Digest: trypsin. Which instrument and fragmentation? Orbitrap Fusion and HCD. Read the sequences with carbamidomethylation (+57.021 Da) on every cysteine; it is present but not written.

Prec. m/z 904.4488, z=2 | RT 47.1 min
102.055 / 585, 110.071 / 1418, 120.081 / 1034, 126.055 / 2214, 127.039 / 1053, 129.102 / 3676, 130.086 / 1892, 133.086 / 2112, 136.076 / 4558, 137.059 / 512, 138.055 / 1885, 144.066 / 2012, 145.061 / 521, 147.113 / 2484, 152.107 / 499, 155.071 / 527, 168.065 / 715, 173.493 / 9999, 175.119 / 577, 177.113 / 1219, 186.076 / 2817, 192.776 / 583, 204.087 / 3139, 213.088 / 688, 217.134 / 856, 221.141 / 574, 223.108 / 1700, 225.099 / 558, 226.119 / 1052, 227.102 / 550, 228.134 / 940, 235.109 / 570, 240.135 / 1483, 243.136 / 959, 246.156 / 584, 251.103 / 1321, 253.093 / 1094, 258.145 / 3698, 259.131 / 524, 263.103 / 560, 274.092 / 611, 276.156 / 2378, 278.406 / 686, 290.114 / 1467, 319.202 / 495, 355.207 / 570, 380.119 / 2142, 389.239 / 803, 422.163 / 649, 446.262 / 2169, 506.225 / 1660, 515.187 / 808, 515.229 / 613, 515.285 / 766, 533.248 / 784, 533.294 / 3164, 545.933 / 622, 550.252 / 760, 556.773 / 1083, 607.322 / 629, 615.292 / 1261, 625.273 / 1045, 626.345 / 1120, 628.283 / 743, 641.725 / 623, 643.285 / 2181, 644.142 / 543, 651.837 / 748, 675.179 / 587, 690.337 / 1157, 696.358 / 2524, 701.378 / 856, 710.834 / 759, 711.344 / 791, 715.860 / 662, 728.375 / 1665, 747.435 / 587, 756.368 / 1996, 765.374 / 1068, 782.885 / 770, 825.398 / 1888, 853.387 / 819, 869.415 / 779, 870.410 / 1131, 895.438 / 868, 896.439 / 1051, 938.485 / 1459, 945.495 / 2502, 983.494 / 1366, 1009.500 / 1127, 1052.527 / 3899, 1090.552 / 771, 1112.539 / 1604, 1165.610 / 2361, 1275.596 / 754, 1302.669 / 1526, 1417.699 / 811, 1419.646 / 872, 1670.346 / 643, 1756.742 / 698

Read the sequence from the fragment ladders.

The precursor ion at m/z 904.4488 carries charge 2+, so its neutral mass is 1806.883 Da.

The y-ion series, read from the C-terminus, with a start of 19.018 (water plus a proton):
y1 147.113: +128.095 = K
y2 276.156: +129.043 = E
y3 389.239: +113.083 = L/I
y4 446.262: +57.023 = G
y5 533.294: +87.032 = S
y6 696.358: +163.064 = Y
y7 825.398: +129.040 = E
y8 938.485: +113.087 = L/I
y9 1052.527: +114.042 = N
y10 1165.610: +113.083 = L/I
y11 1302.669: +137.059 = H
y12 1417.699: +115.030 = D
Gap between the last y ion and the whole peptide (MH+): 390.19 = residues left unassigned

b series from the N-terminal end, starting value H+ (1.007):
b? 506.225: +505.218 = residues left unassigned
b? 643.285: +137.060 = H
b? 756.368: +113.083 = L/I
b? 870.410: +114.042 = N
b? 983.494: +113.084 = L/I
b? 1112.539: +129.045 = E
b? 1275.596: +163.057 = Y
b? 1419.646: +144.050 = a gap that may be G + S (this step gives no order)
Step from the final b ion to the whole peptide (MH+ - H2O): 370.23 = residues left unassigned

Partial sequence: (390.19 Da)DHLNLEYSGLEK. Mass does not tell L from I, so L stands for either.

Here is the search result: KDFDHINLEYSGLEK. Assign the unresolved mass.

- KDF: calculated 390.190, observed 390.19
The peptide's calculated mass is 1806.879 Da.

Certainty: 0.99
Assignments: 102.055 = immonium E | 110.071 = immonium H | 120.081 = immonium F | 129.102 = y1-H2O | 130.086 = y1-NH3 | 136.076 = immonium Y | 145.061 = int(SG) | 147.113 = y1 | 223.108 = int(YS-CO) | 225.099 = int(DH-CO) | 226.119 = b2-H2O | 227.102 = b2-NH3 | 228.134 = int(IN) | 235.109 = int(DF-CO) | 243.136 = int(LE) | 251.103 = int(YS) | 253.093 = int(DH) | 258.145 = y2-H2O | 259.131 = y2-NH3 | 263.103 = int(DF) | 276.156 = y2 | 389.239 = y3 | 446.262 = y4 | 506.225 = b4 | 515.187 = int(DFDH) | 515.285 = y5-H2O | 533.294 = y5 | 556.773 = b9++ | 615.292 = a5 | 625.273 = b5-H2O | 643.285 = b5 | 651.837 = y11++ | 696.358 = y6 | 728.375 = a6 | 756.368 = b6 | 782.885 = y13++ | 825.398 = y7 | 853.387 = b7-NH3 | 870.410 = b7 | 895.438 = precursor-H2O++ | 938.485 = y8 | 983.494 = b8 | 1052.527 = y9 | 1112.539 = b9 | 1165.610 = y10 | 1275.596 = b10 | 1302.669 = y11 | 1417.699 = y12 | 1419.646 = b12